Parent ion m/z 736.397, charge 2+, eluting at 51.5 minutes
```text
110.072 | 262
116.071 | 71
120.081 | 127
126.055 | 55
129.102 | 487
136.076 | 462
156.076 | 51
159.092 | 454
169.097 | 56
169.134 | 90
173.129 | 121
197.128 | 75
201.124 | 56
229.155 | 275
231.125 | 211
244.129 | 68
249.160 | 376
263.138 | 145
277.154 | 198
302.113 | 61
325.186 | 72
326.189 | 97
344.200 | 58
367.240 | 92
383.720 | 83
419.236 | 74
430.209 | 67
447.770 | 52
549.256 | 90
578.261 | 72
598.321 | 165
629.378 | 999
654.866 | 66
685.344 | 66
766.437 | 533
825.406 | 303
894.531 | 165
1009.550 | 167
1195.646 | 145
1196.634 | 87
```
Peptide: YLWDKHPIRPF (99%)
Modifications: none | Formula: C73H102N18O15 | Monoisotopic mass: 1470.7772 Da | Share of listed intensity explained: 71% | Source protein: Myofilin (HERILL_LOCUS15006, A0A7R8V4S6) | Residues: 331-341 | Taxon: Hermetia illucens | Measured neutral mass: 1470.779 Da | Order taken from the database: P7-I8, P10-F11
Annotated peaks:
263.14 y2+
419.24 y3+
629.38 y5+
766.44 y6+
383.72 y6++
894.53 y7+
447.77 y7++
1009.55 y8+
1195.65 y9+
598.32 y9++
654.87 y10++
277.15 b2+
578.26 b4+
825.41 b6-H2O+
249.16 a2+
244.13 int. DK
302.11 int. WD
430.21 int. WDK
110.07 imm(H)
120.08 imm(F)
136.08 imm(Y)
159.09 imm(W)

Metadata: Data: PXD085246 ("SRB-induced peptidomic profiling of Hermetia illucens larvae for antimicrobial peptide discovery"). Biological source: Hermetia illucens. The study looks for antimicrobial peptides that black soldier fly larvae make when challenged with the sulfate-reducing bacterium Desulfovibrio vulgaris. Fifth-instar larvae injected with D. vulgaris were compared with untreated control larvae by peptidomics, and upregulated peptides were screened as antimicrobial candidates. No enzymatic digestion preceded the measurement of these peptides. MS2 spectra: HCD, acquired on Q Exactive HF-X.